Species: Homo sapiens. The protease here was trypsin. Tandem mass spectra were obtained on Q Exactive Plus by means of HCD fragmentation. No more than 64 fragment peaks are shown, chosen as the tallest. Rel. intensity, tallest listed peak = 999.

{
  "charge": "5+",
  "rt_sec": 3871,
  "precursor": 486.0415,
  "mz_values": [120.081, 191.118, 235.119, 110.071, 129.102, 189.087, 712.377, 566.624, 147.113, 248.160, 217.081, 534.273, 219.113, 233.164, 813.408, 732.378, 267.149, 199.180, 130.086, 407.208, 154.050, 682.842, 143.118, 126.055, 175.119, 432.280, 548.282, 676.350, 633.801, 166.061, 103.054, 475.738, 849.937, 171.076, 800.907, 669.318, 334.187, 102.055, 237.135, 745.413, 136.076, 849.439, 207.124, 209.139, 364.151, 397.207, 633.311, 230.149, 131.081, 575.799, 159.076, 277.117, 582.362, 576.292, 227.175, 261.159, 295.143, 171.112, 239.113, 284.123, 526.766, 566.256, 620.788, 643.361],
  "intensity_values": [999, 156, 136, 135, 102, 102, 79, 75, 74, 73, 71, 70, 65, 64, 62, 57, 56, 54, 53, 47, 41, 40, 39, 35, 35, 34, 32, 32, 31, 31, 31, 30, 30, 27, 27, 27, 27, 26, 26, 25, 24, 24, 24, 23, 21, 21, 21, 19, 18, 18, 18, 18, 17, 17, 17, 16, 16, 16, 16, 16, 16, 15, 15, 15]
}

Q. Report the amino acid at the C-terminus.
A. K (lysine).

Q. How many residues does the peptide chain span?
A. 21 residues long.

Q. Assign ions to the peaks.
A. y1 +K = 147.113 | y2 +T = 248.160 | y4 +AL = 432.280 | y6 +ED = 676.350 | y7 +H = 813.408 | y7²⁺ = 407.208 | y8²⁺ +H = 475.738 | y10²⁺ +VT = 575.799 | y11²⁺ +D = 633.311 | y12²⁺ +V = 682.842 | y13²⁺ +V = 732.378 | y14²⁺ +H = 800.907 | y14³⁺ = 534.273 | y15²⁺ +P = 849.439 | y15³⁺ = 566.624 | b2 +FA = 219.113 | y1-H2O = 129.102 | y1-NH3 = 130.086 | y2-H2O = 230.149 | a2 = 191.118 | int. AS-CO = 131.081 | int. AS = 159.076 | int. SE-CO = 189.087 | int. PH-CO = 207.124 | int. HV-CO = 209.139 | int. SE = 217.081 | int. PH = 235.119 | int. HV = 237.135 | int. TH = 239.113 | int. FF-CO = 267.149 | int. EF = 277.117 | int. FF = 295.143 | int. PHV = 334.187 | int. SEF = 364.151 | int. PHVVD = 548.282 | imm E = 102.055 | imm H = 110.071 | imm F = 120.081 | y15²⁺+i = 849.937

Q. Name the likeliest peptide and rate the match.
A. FASEFFPHVVDVTHHEDALTK
Confidence: near certain

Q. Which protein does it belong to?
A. Metalloreductase STEAP2 (STEAP2, Q8NFT2), residues 65 to 85.